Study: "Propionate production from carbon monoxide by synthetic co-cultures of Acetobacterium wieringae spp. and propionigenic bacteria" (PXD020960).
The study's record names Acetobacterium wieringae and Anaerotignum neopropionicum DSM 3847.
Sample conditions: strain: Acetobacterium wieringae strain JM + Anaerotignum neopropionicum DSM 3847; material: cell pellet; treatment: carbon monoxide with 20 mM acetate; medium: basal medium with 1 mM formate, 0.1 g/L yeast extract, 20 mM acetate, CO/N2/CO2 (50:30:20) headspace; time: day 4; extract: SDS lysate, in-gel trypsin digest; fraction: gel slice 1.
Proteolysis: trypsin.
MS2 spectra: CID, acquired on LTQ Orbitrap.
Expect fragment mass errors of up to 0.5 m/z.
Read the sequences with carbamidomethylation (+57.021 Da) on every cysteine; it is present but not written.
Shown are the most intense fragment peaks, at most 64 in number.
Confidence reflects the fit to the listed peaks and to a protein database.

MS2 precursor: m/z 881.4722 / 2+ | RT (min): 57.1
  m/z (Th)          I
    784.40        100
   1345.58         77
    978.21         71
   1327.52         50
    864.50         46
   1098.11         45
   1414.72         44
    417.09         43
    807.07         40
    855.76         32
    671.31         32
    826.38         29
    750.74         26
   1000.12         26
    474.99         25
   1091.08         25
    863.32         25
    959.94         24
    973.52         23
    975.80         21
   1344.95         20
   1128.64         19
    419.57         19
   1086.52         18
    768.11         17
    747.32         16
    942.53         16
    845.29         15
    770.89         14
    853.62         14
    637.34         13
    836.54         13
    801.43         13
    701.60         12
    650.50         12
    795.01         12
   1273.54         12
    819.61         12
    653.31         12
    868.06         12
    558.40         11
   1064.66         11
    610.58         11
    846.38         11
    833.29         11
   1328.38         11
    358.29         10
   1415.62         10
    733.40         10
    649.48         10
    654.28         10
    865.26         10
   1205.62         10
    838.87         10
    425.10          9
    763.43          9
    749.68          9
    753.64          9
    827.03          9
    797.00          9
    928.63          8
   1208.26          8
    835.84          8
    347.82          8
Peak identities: 417.09: y_4, 653.31: b_6-H2O, 671.31: b_6, 784.40: b_7, 942.53: b_9, 978.21: y_10, 1327.52: b_13-H2O, 1328.38: b_13-H2O isotope, 1345.58: b_13, 1414.72: y_14, 1415.62: y_14 isotope
Sequences that fit:
1. SFIPLLIGTGCSVPGIM [80%]
Observed mass: 1760.930 Da